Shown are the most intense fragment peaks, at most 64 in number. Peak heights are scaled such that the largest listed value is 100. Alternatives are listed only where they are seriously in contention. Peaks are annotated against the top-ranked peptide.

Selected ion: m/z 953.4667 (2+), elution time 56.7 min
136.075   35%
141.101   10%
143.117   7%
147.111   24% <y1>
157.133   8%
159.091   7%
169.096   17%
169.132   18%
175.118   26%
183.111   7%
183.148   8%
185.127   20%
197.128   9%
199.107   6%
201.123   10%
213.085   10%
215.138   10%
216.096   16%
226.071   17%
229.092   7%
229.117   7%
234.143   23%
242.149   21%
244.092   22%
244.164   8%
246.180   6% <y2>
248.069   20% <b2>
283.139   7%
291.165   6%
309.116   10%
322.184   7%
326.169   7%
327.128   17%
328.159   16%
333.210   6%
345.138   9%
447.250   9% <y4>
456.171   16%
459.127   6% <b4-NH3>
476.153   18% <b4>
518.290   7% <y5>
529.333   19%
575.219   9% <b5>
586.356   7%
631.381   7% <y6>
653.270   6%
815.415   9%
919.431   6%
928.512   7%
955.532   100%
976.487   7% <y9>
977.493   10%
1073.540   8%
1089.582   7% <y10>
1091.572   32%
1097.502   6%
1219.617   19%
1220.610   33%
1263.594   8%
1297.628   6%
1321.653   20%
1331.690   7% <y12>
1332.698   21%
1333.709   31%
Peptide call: SC(cam)NNVLEIDTELASNVK, probability 0.90
Formula: C78H132N22O31S | Share of listed intensity explained: 14% | Bonds covered: 10 of 16 | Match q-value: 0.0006 | Protein match: peptidylprolyl isomerase (PTTT1_LOCUS36602, A0A8J9X4R7) | Residues: 216-232 | Observed mass: 1904.919 Da

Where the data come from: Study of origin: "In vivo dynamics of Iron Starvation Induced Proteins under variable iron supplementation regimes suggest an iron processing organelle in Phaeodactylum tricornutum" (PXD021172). Sample origin: Phaeodactylum tricornutum. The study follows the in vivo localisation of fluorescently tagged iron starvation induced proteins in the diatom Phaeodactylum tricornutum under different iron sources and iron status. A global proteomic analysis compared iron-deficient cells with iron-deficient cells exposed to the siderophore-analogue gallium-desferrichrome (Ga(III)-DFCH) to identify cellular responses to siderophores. The protease used was trypsin. Data were collected on Q Exactive Plus.